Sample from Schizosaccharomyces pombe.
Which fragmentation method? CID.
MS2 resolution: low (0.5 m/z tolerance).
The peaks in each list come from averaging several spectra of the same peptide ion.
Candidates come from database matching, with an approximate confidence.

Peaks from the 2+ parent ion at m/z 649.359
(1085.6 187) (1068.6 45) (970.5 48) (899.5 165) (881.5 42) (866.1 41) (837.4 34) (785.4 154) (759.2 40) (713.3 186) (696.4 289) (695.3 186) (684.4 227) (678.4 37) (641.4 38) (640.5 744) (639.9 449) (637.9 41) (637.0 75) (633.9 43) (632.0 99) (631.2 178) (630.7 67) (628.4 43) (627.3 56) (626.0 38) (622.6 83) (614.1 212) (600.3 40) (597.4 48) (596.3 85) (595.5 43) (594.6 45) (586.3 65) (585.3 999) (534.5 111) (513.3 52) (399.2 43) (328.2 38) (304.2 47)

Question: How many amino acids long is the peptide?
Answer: Residue count: 12.

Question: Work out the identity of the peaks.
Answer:
585.3	y5
640.5	parent-H2O^2
696.4	b7-NH3
684.4	y6
1085.6	y10
695.3	b7-H2O
713.3	b7
899.5	y8
785.4	y7
534.5	y10-H2O^2
596.3	b6-H2O
513.3	b5
970.5	y9
304.2	y2
1068.6	y10-NH3
328.2	b3

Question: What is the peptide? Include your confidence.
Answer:
  VIDANTVPAIER | near certain, 99%

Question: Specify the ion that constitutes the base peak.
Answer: The peak at m/z 585.3 belongs to y5, i.e. the last 5 residues (PAIER), charge 1+.

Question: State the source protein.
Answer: Probable coatomer subunit gamma (sec21, P87140), residues 128 to 139.